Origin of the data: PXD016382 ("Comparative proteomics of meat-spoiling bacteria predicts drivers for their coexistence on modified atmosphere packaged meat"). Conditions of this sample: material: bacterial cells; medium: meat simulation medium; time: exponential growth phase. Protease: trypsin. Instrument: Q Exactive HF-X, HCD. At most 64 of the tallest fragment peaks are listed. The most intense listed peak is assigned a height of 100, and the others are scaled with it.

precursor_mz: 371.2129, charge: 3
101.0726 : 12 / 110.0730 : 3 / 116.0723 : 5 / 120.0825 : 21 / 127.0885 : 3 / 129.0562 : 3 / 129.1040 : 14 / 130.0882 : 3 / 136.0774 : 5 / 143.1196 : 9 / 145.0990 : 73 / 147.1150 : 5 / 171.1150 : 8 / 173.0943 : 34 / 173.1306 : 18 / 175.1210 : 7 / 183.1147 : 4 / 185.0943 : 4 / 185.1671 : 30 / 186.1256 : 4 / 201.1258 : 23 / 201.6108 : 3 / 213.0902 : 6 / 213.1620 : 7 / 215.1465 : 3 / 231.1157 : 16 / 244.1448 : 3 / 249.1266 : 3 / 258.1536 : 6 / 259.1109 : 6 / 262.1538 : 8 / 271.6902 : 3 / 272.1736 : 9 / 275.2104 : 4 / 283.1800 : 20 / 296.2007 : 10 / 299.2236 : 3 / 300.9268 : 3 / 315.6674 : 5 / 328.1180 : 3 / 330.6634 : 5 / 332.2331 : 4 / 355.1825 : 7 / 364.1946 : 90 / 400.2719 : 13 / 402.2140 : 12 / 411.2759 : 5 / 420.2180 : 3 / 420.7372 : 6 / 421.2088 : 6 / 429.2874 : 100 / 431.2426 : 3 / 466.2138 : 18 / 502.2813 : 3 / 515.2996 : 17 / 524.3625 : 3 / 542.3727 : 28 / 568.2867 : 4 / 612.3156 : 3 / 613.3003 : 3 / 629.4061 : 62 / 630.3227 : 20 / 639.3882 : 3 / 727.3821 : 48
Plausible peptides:
1. TAVIPN(+0.98)DKPR (secure)
Modifications: deamidation on N6
Precursor error: +12.2 ppm
Intensity explained: 38%
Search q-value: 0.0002
Neutral mass: 1110.617 Da
Order not shown by the fragments: T1-A2
Ion assignments:
175.12	y1
272.17	y2
400.27	y3
515.30	y4
258.15	y4^2
630.32	y5
315.67	y5^2
727.38	y6
364.19	y6^2
420.74	y7^2
173.09	b2
612.32	y5-H2O
613.30	y5-NH3
145.10	a2
328.12	int PN(+0.98)D